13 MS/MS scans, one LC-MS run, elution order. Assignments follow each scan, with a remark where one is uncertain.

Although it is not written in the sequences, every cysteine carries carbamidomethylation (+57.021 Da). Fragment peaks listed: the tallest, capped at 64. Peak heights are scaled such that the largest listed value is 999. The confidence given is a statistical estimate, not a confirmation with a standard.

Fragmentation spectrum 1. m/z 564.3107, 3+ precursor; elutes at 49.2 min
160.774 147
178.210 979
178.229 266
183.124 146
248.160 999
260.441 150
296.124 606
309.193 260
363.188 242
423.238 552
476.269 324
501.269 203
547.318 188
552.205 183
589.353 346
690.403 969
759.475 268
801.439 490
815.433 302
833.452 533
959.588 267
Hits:
- K(+114.04)TQKCLQTLLDTK	65%
- KTQK(+114.04)CLQTLLDTK	20%
Localization is not certain.
Fragment matches for the first candidate:
m/z 248.160: y2
m/z 363.188: y3
m/z 476.269: y4
m/z 589.353: y5
m/z 690.403: y6
m/z 501.269: b7++
m/z 801.439: y7-NH3

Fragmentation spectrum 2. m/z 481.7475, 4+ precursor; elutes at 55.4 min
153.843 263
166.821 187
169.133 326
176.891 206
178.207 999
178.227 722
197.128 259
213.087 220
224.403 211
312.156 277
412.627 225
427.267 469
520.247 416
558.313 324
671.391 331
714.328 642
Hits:
- ALK(+114.04)MIVDPVEPHGEM(+15.99)K	90%
Fragment matches:
m/z 714.328: y6
m/z 520.247: y9++
m/z 427.267: b3
m/z 558.313: b4
m/z 671.391: b5
m/z 312.156: VDP internal

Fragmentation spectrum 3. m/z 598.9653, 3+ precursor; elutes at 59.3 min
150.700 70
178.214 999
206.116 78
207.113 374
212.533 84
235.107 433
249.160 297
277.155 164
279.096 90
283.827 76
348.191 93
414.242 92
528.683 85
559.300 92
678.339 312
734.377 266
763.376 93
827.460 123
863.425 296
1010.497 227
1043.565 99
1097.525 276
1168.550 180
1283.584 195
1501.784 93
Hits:
- YLYPNIDK(+114.04)DHAFGK	55%
Fragment matches:
m/z 559.300: y5
m/z 678.339: y11++
m/z 277.155: b2
m/z 249.160: a2

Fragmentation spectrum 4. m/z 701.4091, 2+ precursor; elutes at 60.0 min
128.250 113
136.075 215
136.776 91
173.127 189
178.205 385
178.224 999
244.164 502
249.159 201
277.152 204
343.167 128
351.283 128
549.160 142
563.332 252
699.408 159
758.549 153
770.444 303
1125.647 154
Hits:
- YLIK(+114.04)AGALVDPK	90%
Fragment matches:
m/z 244.164: y2
m/z 699.408: y7
m/z 770.444: y8
m/z 1125.647: y10
m/z 563.332: y10++
m/z 277.152: b2
m/z 249.159: a2
m/z 136.075: Imm-Y

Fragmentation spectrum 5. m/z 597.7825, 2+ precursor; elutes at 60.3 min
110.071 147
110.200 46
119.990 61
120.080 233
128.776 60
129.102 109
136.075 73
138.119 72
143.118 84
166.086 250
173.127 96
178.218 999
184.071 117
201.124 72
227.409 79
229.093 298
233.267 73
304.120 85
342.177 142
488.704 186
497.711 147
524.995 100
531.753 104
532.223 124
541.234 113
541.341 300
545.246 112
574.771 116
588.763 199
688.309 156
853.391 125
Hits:
- NNLK(+114.04)DCGLF	90%
Fragment matches:
m/z 166.086: y1
m/z 853.391: y6
m/z 229.093: b2
m/z 342.177: b3
m/z 531.753: y8-H2O++
m/z 120.080: Imm-F

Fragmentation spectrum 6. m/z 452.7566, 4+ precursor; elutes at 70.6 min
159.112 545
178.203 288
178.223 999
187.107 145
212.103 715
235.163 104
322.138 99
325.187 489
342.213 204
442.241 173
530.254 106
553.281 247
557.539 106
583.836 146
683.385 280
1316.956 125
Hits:
- VSVENIK(+114.04)QLLQSAHK	90%
Fragment matches:
m/z 442.241: y4
m/z 683.385: y6
m/z 583.836: y9++
m/z 187.107: b2
m/z 553.281: y5-NH3
m/z 159.112: a2

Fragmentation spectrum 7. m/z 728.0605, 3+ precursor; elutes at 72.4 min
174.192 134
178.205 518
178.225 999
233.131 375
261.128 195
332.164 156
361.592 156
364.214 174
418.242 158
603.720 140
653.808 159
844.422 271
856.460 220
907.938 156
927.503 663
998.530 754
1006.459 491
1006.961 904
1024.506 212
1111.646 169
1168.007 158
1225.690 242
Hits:
- M(+15.99)IAGQVLDINLAAEPK(+114.04)VNR	90%
Fragment matches:
m/z 364.214: y5++
m/z 856.460: y6
m/z 927.503: y7
m/z 998.530: y8
m/z 261.128: b2
m/z 332.164: b3
m/z 844.422: b8
m/z 233.131: a2

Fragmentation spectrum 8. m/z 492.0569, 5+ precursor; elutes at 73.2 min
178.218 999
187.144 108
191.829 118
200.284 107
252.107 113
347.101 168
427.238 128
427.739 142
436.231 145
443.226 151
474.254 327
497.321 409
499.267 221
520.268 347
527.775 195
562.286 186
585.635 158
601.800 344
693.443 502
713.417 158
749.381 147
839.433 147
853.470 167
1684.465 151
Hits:
- THTFHFLLGSIYGECPVPKPR	90%
Fragment matches:
m/z 497.321: y4
m/z 693.443: y6
m/z 853.470: y7
m/z 427.238: y7++
m/z 520.268: y9++
m/z 601.800: y10++
m/z 499.267: b8++
m/z 527.775: b9++
m/z 562.286: b10-H2O++
m/z 347.101: GEC internal

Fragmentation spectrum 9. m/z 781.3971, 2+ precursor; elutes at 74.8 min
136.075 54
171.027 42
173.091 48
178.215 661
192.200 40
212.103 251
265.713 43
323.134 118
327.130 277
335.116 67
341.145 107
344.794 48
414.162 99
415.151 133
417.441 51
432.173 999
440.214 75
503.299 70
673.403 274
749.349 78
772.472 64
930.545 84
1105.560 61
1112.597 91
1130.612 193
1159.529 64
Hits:
- EAGTVK(+114.04)LFGLPNDS	60%
Fragment matches:
m/z 335.116: y3
m/z 432.173: y4
m/z 749.349: y7
m/z 1130.612: b10
m/z 414.162: y4-H2O
m/z 415.151: y4-NH3
m/z 341.145: b4-H2O
m/z 440.214: b5-H2O
m/z 1112.597: b10-H2O
m/z 173.091: a2
m/z 212.103: PN internal
m/z 327.130: PND internal
m/z 503.299: K(+114.04)LF internal

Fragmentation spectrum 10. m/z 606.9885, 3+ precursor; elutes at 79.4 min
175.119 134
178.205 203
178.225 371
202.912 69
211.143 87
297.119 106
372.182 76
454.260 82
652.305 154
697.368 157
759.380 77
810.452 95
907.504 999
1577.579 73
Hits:
- EANAGNLK(+114.04)PLFEFVR	90%
Fragment matches:
m/z 175.119: y1
m/z 697.368: y5
m/z 810.452: y6
m/z 907.504: y7
m/z 454.260: y7++
m/z 297.119: b3-H2O
m/z 652.305: b7-H2O
m/z 211.143: PL internal

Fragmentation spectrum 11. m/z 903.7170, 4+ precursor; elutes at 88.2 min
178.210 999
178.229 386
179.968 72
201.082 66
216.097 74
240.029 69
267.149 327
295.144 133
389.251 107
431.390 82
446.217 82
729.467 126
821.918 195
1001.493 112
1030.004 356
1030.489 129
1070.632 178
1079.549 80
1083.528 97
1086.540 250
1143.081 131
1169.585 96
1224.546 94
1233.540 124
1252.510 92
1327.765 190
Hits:
- FFVDGQWTHDPSEPIVTSQLGTVNNIIQVK(+114.04)K	60%
Fragment matches:
m/z 389.251: y2
m/z 729.467: y5
m/z 1070.632: y8
m/z 1327.765: y11
m/z 295.144: b2
m/z 1233.540: b10
m/z 267.149: a2

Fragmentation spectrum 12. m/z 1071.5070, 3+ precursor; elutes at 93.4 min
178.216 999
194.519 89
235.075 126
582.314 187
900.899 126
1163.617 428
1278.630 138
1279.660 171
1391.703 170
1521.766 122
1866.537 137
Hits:
- M(+15.99)SNWQGAIDSCLEALELDPSNTK(+114.04)ALYR	60%
Fragment matches:
m/z 1163.617: y9
m/z 582.314: y9++
m/z 1278.630: y10
m/z 1391.703: y11
m/z 235.075: b2

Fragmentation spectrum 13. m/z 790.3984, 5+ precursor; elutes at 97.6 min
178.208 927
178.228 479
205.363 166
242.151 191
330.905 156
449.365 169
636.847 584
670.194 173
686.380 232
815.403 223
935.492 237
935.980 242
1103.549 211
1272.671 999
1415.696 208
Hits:
- TGTQMPIYVTGITNHQNPFSFGNAVPGLTFHWSVTK	60%
Fragment matches:
m/z 1272.671: y11
m/z 636.847: y11++
m/z 686.380: y12++
m/z 1103.549: y20++
m/z 1415.696: b27++

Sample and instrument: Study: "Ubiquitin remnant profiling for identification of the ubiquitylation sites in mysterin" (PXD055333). The sample was obtained from Homo sapiens. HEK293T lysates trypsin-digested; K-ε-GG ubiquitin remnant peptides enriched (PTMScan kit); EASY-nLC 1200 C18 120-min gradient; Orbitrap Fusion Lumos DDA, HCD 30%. Sample conditions: strain: HEK293T; material: cells; genotype: mysterin RING finger and RZ finger mutant (H4014N/H4509A) overexpression; extract: K-ε-GG ubiquitin remnant peptide enrichment. Digestion was done with trypsin. Which instrument and fragmentation? Orbitrap Fusion Lumos and HCD.